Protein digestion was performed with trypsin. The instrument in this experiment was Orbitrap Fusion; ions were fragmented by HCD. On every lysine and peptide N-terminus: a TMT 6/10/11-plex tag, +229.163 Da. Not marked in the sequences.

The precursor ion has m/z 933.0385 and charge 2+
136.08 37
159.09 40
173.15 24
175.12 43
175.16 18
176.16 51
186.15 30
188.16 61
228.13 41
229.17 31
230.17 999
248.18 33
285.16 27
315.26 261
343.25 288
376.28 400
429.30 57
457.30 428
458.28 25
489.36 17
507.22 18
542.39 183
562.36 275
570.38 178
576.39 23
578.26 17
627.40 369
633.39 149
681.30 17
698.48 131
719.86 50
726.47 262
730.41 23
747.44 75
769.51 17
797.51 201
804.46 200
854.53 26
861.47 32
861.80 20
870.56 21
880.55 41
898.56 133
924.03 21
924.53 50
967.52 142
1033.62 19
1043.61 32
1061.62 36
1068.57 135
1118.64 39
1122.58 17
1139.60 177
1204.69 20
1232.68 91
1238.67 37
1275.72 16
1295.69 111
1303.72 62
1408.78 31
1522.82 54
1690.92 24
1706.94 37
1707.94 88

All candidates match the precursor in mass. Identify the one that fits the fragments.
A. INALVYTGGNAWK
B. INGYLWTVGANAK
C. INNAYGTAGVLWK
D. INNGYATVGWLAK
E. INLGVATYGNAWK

E.

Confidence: 99%
Assigned peaks:
y1 376.28
y2 562.36
y3 633.39
y4 747.44
y5 804.46
y6 967.52
y7 1068.57
y8 1139.60
y9 1238.67
y10 1295.69
y11 1408.78
y12 1522.82
b1 343.25
b2 457.30
b3 570.38
b4 627.40
b5 726.47
b6 797.51
b7 898.56
b8 1061.62
b9 1118.64
b10 1232.68
b11 1303.72
y4-NH3 730.41
y8-NH3 1122.58
b7-H2O 880.55
b8-H2O 1043.61
a1 315.26
a2 429.30
a3 542.39
a5 698.48
a6 769.51
a7 870.56
a8 1033.62
a10 1204.69
a11 1275.72
p-H2O^2 924.03
p-NH3^2 924.53
NL internal 228.13
NLG internal 285.16
immonium Y 136.08
immonium W 159.09
cleaved tag 230.17